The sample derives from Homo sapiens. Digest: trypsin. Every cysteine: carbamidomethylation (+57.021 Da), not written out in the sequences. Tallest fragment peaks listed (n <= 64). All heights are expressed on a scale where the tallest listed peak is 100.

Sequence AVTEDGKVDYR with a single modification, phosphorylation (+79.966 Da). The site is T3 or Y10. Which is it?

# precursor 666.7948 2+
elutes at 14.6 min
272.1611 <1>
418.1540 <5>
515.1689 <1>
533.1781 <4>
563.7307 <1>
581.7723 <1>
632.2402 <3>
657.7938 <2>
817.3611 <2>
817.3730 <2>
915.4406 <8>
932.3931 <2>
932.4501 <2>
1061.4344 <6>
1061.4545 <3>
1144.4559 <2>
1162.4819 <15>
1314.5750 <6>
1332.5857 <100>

The modification is on Y10: AVTEDGKVDY(+79.97)R. ion(s): y2 at 418.1540, b9 at 915.4406 and y8 at 1061.4344 | fits: Y10 | does not fit: T3.

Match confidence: high, 99%
Identified fragments:
1332.59	precursor
1162.48	y9
915.44	b9
1061.43	y8
418.15	y2
533.18	y3
632.24	y4
1144.46	y9-H2O
657.79	precursor-H2O++
932.39	y7
817.36	y6
272.16	b3
515.17	y3-H2O